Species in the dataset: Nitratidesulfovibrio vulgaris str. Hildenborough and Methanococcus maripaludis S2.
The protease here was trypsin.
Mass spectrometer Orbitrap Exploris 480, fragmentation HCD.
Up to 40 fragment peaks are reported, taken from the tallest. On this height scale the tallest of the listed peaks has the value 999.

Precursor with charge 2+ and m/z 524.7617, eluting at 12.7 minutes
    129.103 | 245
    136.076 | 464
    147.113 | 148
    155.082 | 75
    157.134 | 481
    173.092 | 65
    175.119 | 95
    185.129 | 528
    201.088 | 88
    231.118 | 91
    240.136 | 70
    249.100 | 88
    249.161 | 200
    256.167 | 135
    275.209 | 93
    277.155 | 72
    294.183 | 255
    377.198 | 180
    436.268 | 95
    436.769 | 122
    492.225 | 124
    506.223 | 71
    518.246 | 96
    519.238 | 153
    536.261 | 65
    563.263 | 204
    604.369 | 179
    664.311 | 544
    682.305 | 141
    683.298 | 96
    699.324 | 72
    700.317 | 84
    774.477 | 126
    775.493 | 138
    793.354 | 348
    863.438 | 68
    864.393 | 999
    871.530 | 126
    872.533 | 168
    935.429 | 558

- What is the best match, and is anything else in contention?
  - IAAETADAMR, high

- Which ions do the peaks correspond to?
  175.12 → y1
377.20 → y3
492.23 → y4
563.26 → y5
664.31 → y6
793.35 → y7
864.39 → y8
935.43 → y9
185.13 → b2
256.17 → b3
157.13 → a2
155.08 → internal TA-H2O
173.09 → internal TA
201.09 → internal AE
Looks chimeric with: QHVGNYPGITVEKK (3+, m/z 523.95): y1 147.11, y2 275.21, b5 536.26, y5 604.37, b6 699.32, y7 774.48, y8 871.53